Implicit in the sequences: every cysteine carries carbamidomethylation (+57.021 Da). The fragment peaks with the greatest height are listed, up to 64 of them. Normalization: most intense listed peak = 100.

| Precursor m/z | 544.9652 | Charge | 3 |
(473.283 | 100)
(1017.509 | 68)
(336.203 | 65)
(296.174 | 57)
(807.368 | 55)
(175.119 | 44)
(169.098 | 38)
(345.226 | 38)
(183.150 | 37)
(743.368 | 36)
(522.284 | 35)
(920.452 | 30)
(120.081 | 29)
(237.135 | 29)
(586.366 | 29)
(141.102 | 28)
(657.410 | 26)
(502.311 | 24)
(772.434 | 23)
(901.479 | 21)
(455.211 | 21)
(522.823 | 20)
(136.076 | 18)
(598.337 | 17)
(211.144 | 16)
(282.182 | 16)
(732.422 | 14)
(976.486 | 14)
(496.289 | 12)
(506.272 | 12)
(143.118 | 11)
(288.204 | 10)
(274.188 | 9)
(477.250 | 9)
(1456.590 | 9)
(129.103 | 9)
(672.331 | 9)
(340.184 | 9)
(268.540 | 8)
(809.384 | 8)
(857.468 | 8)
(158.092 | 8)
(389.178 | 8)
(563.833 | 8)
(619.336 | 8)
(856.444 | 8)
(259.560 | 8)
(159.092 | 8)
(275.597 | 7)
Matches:
1. VHVWPLEDALQAVR, firm
Mods: none
Theoretical neutral mass: 1631.8784 Da
Bond coverage: 12 of 13
Neutral mass: 1631.874 Da
Annotation: 158.092 is y1-NH3, 159.092 is imm W, 175.119 is y1, 183.150 is int(PL-CO), 211.144 is int(PL), 237.135 is b2, 274.188 is y2, 336.203 is b3, 345.226 is y3, 455.211 is int(PLED), 473.283 is y4, 496.289 is int(VWPL), 522.284 is b4, 586.366 is y5, 619.336 is b5, 657.410 is y6, 732.422 is b6, 772.434 is y7, 901.479 is y8, 976.486 is b8

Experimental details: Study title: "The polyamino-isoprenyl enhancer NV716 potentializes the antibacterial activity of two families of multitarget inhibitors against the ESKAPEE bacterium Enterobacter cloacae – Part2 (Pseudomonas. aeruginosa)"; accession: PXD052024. This one is from Pseudomonas aeruginosa BWHPSA046. The sample: strain: PAO1; material: total cell lysate; extract: streptavidin enrichment of desthiobiotin-clicked proteins. Proteins were proteolysed with trypsin. The instrument used was Q Exactive Plus. Note that fragments of known charge are reported as if singly charged.